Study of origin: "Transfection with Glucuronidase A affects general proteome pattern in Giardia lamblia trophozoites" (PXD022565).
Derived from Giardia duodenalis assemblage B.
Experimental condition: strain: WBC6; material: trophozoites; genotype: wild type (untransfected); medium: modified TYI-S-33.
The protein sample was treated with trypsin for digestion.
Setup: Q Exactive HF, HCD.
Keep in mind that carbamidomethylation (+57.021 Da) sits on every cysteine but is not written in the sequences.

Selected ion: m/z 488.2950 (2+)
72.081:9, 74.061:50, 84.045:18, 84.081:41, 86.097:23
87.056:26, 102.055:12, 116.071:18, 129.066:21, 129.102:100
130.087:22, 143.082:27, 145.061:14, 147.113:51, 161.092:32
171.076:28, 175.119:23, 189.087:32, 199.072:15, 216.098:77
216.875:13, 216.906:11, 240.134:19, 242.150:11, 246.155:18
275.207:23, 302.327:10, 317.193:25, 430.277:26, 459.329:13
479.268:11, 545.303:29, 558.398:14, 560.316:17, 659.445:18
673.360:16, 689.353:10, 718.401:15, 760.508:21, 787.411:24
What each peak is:
* 72.081 = immonium V
* 74.061 = a1
* 84.081 = immonium K-NH3
* 86.097 = immonium L/I
* 87.056 = immonium N
* 129.102 = y1-H2O
* 130.087 = y1-NH3
* 147.113 = y1
* 199.072 = b2-NH3
* 216.098 = b2
* 275.207 = y2
* 459.329 = y4
* 558.398 = y5
* 659.445 = y6
Best hit: TNTTVAIKK, secure, 99%
PTMs: none
Calculated mass: 974.5760 Da
Error: -0.6 ppm
Matched intensity: 49%
Residues the ladder does not order: T1-N2, A6-I7
Further peaks fit a co-eluting peptide: STNQDLAAR (2+), giving y1 175.119, b2 189.087, y2 246.155, y3 317.193, y4 430.277, y5 545.303, y6 673.360, y7 787.411